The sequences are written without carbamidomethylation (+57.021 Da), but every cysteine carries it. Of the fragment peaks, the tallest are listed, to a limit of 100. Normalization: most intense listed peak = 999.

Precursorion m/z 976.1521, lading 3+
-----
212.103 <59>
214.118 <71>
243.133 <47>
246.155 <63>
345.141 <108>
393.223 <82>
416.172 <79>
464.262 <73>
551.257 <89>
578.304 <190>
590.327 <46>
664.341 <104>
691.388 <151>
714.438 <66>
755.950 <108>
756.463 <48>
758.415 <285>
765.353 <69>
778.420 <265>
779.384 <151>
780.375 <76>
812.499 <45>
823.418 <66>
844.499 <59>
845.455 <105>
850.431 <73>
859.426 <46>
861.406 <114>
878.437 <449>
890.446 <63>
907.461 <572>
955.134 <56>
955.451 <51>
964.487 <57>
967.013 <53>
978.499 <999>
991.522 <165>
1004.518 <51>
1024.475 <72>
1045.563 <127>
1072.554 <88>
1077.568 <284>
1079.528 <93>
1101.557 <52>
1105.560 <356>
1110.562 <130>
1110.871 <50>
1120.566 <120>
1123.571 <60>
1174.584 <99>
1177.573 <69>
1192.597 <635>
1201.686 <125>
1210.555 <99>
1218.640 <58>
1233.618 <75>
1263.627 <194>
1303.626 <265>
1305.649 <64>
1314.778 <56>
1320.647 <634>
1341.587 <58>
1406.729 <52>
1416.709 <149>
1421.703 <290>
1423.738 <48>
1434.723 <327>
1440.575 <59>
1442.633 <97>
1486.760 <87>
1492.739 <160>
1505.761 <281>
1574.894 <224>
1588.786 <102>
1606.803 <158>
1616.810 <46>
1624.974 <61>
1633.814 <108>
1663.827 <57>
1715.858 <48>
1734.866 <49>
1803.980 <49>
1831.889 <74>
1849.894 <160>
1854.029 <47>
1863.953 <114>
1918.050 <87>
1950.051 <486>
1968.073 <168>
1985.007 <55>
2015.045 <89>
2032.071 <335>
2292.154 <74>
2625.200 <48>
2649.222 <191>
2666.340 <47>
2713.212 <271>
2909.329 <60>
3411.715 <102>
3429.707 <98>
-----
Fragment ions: y2 +AR 246.16, y3 +F 393.22, y4 +A 464.26, y5 +N 578.30, y6 +L 691.39, y7 +S 778.42, y8 +E 907.46, y9 +A 978.50, y10 +V 1077.57, y12 +AD 1263.63, y13 +G 1320.65, y14 +T 1421.70, y15 +A 1492.74, b11 1192.60, b13 +EI 1434.72, b14 +A 1505.76, b15 +T 1606.80, b16 +G 1663.83, b17 +A 1734.87, b18 +D 1849.89, b11-H2O 1174.58, b12-H2O 1303.63, b13-H2O 1416.71, b15-H2O 1588.79, b16-H2O^2+ 823.42, b17-NH3^2+ 859.43, b18-H2O 1831.89, a13 1406.73, internal PN 212.10, internal LE 243.13, internal TGAD 345.14
Peptide: ESPNSLQSHVLEIATGADVAESLNAFAR, confident
Elemental formula: C125H200N36O45
Theoretical neutral mass: 2925.4468 Da
Explained intensity: 48%
Bonds covered: 15 of 27
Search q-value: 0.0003
From protein: AT-hook motif nuclear-localized protein 15 (AHL15, Q9M2S3)
Measured neutral mass: 2925.434 Da
Stretches of unproven order: E1-L11, E12-I13, A27-R28

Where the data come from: Organism: Arabidopsis thaliana. Sample conditions: strain: Col-0; material: root; treatment: biotin 150 µM, 1 h; extract: streptavidin pull-down of biotinylated proteins. Peptides were generated by digestion with trypsin. Instrument for these spectra: Q Exactive HF. Charge deconvolution was applied to those fragments whose charge was readable.